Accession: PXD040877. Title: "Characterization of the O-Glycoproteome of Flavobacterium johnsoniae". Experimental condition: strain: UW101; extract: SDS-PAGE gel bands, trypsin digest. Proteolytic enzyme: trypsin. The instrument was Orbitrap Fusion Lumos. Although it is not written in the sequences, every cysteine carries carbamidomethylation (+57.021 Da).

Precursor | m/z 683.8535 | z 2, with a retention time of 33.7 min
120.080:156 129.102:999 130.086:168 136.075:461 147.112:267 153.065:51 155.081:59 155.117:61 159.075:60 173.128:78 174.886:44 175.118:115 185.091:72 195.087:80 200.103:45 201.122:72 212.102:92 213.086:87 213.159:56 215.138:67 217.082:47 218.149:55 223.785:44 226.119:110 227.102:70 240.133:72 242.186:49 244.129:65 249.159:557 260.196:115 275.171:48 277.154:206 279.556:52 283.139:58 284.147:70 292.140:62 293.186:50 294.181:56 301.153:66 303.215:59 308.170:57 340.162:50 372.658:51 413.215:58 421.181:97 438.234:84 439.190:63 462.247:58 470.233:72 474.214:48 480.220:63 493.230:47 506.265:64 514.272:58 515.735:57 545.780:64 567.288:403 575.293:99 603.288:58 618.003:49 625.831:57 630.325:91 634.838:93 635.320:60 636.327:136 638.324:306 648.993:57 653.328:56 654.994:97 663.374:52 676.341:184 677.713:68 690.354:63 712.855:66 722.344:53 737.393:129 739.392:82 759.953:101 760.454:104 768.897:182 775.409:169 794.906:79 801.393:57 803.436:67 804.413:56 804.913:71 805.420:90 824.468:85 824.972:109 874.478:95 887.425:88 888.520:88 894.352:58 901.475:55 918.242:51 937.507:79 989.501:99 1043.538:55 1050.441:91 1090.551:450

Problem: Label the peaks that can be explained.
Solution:
129.102	y1-H2O
130.086	y1-NH3
136.075	imm. Y
147.112	y1
249.159	a2
275.171	y3
277.154	b2
438.234	y4
493.230	b4
545.780	y10(2+)
575.293	y5
676.341	y6
775.409	y7
874.478	y8
989.501	y9
1090.551	y10

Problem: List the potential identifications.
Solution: YITDVVTHYAGK (confident)
Likely interfering peptide: LPHNIDLHAVTGPGGGATSSLVAPGHEK/4 at m/z 683.86, with y3 413.215, b4 462.247, y4 470.233, y5 567.288, y6 638.324, b6 690.354, y7 737.393, b7 803.436, y9 937.507